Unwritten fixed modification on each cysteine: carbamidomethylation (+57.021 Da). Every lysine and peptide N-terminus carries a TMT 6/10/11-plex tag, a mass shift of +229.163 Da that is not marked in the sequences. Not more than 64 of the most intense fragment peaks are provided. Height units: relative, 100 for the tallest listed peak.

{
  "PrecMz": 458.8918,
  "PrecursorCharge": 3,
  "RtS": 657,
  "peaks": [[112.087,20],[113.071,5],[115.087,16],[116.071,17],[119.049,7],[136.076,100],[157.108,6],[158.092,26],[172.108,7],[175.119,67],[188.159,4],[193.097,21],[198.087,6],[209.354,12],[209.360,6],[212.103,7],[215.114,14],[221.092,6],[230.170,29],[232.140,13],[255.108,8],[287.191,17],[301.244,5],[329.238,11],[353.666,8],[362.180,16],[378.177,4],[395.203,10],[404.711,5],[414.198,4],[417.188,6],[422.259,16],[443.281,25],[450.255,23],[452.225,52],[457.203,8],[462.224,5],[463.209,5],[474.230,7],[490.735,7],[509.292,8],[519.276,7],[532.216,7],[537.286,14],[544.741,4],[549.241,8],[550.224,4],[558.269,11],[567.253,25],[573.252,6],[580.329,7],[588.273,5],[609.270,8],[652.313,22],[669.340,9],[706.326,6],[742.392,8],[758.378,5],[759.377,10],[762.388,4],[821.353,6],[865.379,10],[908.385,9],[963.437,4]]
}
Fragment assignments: 136.08 imm Y; 175.12 y1; 452.23 y4; 230.17 tag ion; 158.09 y1-NH3; 567.25 y5; 450.26 b2; 652.31 b4; 193.10 int GY-CO; 112.09 imm R-NH3; 287.19 b1; 422.26 a2; 362.18 y6++; 537.29 b3; 215.11 y2-NH3; 232.14 y2; 395.20 y3; 908.39 y8-NH3; 549.24 y5-H2O; 353.67 y6-NH3++; 509.29 a3; 490.74 b7++; 519.28 b3-H2O; 221.09 int GY; 821.35 y7-NH3; 157.11 y1-H2O; 706.33 y6-NH3; 462.22 b6++; 404.71 b5++; 463.21 y8++; 544.74 y9++; 550.22 y5-NH3; 378.18 y3-NH3; 963.44 b7-NH3
Interpretation: GYSDRDGYGR - 99%
Monoisotopic mass: 1373.6527 Da
Error: +0.6 ppm
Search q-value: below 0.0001
From protein: RNA-binding motif protein, X chromosome (RBMX, P38159)
Species: Homo sapiens
Measured neutral mass: 1373.654 Da
Residues whose order the peaks leave open: none

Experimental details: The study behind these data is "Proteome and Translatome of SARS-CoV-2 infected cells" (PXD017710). Source species: Homo sapiens. The protease used was trypsin. MS instrument: Q Exactive HF | fragmentation: HCD.